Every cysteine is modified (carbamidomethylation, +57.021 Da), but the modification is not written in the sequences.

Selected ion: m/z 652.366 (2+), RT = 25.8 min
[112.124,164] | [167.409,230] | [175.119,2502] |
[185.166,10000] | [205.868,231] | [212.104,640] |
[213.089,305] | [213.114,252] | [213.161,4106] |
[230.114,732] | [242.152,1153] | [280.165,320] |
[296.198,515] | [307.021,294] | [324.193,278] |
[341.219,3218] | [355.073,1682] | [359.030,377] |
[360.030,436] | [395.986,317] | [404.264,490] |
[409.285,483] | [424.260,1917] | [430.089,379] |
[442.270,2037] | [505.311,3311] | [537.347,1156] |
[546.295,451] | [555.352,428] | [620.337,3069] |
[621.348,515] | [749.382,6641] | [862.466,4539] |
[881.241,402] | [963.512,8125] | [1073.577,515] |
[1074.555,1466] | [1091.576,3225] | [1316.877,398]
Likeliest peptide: VIQTLEDTTKR (prob. 99%)
PTMs: none
Monoisotopic mass: 1302.7143 Da
Intensity explained: 88%
Bonds covered: 8 of 10
Species: Homo sapiens
Neutral mass: 1302.717 Da
Residues whose order the peaks leave open: V1-I2, T9-K10
Fragment matches: y1 (175.119), a2 (185.166), int QT-H2O (212.104), b2 (213.161), int QT (230.114), int IQ (242.152), b3-NH3 (324.193), b3 (341.219), y3 (404.264), b4-H2O (424.260), b4 (442.270), y4 (505.311), b5-H2O (537.347), y9++ (546.295), b5 (555.352), y5 (620.337), y6 (749.382), y7 (862.466), y8 (963.512), y9-NH3 (1074.555), y9 (1091.576)

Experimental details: In terms of species, the sample is from Homo sapiens. Proteolytic enzyme: trypsin. Note that fragmentation was by HCD.